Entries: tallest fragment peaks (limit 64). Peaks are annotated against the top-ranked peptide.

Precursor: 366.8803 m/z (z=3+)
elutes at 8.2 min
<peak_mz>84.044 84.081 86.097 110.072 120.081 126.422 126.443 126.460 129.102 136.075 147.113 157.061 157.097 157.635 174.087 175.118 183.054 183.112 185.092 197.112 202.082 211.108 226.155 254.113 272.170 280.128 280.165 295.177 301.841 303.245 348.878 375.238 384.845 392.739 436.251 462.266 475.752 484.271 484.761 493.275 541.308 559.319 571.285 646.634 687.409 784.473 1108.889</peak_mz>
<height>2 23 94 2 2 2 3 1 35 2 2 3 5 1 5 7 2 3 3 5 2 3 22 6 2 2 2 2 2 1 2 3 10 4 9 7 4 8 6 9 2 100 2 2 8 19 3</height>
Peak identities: 84.08 [Imm-K-NH3]; 86.10 [Imm-L/I]; 157.10 [int(SP-CO)]; 174.09 [int(NS-CO)]; 175.12 [y1]; 185.09 [int(SP)]; 202.08 [int(NS)]; 211.11 [b2-NH3]; 226.16 [int(PK)]; 280.17 [y5(2+)]; 375.24 [y3]; 392.74 [y7(2+)]; 436.25 [y8(2+)]; 462.27 [y4]; 484.27 [y9-H2O(2+)]; 484.76 [y9-NH3(2+)]; 493.28 [y9(2+)]; 541.31 [y5-H2O]; 559.32 [y5]; 687.41 [y6]; 784.47 [y7]
First choice: INSPKPSSIR
Certainty: high, 99%
Competing matches: none in contention
Modifications: none
Formula: C47H83N15O15
Monoisotopic mass: 1097.6193 Da
Mass error: -0.2 ppm
Cleavages seen: 8 of 9
Source protein: Uncharacterized protein (SMACR_07974, A0A8S8ZUF5)
Residues: 698-707
Species: Sordaria macrospora
Residues whose order the peaks leave open: S8-I9

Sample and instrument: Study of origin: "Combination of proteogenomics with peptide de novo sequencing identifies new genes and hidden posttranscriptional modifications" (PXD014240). The sample derives from Sordaria macrospora. Sample details: strain: R19027 (wild type); genotype: wild type; genome: PRJNA391581; material: mycelium; time: 7 days; medium: BMM liquid medium; method: trypsin digestion, pH 8. The protein sample was treated with trypsin for digestion.